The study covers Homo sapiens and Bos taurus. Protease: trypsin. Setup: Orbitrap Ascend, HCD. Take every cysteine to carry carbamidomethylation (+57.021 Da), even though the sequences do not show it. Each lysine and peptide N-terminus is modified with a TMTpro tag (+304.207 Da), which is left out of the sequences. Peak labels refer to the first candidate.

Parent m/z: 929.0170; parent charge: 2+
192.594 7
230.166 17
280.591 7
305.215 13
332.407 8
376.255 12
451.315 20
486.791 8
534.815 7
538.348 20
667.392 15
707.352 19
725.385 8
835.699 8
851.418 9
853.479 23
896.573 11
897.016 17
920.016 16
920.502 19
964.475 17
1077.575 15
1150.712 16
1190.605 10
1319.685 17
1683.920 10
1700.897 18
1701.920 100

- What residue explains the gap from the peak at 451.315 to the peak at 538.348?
  gap=87.033; residue=serine (S); residue mass=87.032

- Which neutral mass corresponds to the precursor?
  It is 1856.019 Da, since (m/z − 1.00728) × 2 gives that value.

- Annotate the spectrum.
  y1 at 451.315 | y2 at 538.348 | y3 at 667.392 | y8 at 1150.712 | b1 at 376.255 | b4 at 707.352 | b6 at 851.418 | b7 at 964.475 | b8 at 1077.575 | b10 at 1319.685 | prec-H2O²⁺ at 920.016 | prec-NH3²⁺ at 920.502 | tag ion at 305.215

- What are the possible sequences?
  AESDGSLLLESK
Assignment confidence: high, 99%

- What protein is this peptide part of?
  Serine/threonine-protein phosphatase 4 regulatory subunit 3A (PPP4R3A, Q6IN85, Homo sapiens), residues 44 to 55 (not unique: other genes encoding it, 5).

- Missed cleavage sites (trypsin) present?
  It has none.

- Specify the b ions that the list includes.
  b1, b4, b6, b7, b8 and b10.